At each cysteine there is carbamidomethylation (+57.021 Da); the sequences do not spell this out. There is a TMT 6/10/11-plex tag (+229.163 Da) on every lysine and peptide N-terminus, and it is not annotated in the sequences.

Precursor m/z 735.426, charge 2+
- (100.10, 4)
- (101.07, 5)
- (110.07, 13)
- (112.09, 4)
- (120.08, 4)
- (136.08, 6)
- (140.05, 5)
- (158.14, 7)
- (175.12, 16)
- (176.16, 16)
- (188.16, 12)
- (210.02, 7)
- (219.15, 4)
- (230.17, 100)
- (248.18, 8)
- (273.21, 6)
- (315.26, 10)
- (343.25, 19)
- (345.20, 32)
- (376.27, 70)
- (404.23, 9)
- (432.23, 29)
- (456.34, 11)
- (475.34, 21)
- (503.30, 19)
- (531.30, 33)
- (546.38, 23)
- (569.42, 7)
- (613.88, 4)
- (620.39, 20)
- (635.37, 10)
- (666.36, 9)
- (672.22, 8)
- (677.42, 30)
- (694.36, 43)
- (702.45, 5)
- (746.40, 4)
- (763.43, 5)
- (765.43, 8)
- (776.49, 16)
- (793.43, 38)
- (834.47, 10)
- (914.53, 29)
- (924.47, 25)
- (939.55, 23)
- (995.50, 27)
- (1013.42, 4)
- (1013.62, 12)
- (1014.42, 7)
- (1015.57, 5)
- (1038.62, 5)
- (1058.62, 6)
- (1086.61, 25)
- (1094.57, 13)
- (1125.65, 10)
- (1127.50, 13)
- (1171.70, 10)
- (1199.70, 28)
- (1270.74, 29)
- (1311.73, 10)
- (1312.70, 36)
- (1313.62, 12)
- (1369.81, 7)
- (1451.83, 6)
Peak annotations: 376.27 (y1), 475.34 (y2), 546.38 (y3), 677.42 (y4), 776.49 (y5), 939.55 (y6), 1038.62 (y7), 1125.65 (y8), 345.20 (b1), 432.23 (b2), 531.30 (b3), 694.36 (b4), 793.43 (b5), 924.47 (b6), 995.50 (b7), 1094.57 (b8), 404.23 (a2), 503.30 (a3), 666.36 (a4), 765.43 (a5), 136.08 (Imm-Y), 230.17 (cleaved tag)
Match: DSVYVMAVK
Confidence in the match: 0.99
Alternatives: n/a
Modified residues: only the fixed ones
Theoretical neutral mass: 1468.8365 Da
Explained intensity: 56%
Species: Nematostella vectensis
Residues the ladder does not order: none

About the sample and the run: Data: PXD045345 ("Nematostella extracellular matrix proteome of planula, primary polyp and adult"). Organism of origin: Nematostella vectensis. Digested with trypsin. Data acquired on Q Exactive.